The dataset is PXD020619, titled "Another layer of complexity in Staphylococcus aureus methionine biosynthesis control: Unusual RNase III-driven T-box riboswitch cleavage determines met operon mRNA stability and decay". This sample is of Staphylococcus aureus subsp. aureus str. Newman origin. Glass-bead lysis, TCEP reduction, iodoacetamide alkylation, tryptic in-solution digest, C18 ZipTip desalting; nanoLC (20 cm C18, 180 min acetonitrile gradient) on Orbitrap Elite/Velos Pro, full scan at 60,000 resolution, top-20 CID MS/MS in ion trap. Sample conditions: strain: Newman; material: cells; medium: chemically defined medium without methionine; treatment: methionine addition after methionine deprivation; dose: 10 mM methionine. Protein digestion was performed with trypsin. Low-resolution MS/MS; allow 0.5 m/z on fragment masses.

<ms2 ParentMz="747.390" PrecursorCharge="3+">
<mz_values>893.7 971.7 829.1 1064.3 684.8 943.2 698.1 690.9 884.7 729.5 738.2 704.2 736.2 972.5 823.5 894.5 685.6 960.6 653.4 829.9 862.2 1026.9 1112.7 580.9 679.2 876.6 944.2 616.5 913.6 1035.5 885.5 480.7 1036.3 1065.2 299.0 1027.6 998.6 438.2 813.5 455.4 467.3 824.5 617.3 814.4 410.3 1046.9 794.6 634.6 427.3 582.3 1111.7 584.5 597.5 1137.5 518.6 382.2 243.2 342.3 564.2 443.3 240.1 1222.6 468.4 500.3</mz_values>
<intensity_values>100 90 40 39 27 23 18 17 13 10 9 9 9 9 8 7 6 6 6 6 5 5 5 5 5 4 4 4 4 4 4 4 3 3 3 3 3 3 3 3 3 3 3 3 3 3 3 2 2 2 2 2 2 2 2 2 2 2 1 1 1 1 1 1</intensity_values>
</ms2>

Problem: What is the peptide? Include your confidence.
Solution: IGQGVEFDYATVHAVWAIQK(+8)
Estimated probability: 0.99

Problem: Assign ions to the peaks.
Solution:
- 299.0: b3
- 438.2: b5-NH3
- 455.4: b5
- 467.3: y4
- 580.9: y10²⁺
- 582.3: b11-H2O²⁺
- 616.5: y11²⁺
- 653.4: y5
- 684.8: y18-H2O³⁺
- 690.9: y18³⁺
- 698.1: y12²⁺
- 736.2: b14-H2O²⁺ or b14-NH3²⁺
- 794.6: b15²⁺
- 823.5: y7
- 824.5: y7+i
- 829.1: y14²⁺
- 884.7: y15-H2O²⁺
- 893.7: y15²⁺
- 943.2: y16²⁺
- 960.6: y8
- 971.7: y17²⁺
- 1064.3: y19²⁺

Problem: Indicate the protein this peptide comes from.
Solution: Carbamoyl phosphate synthase large chain (carB, A6QGA4), residues 564 to 583.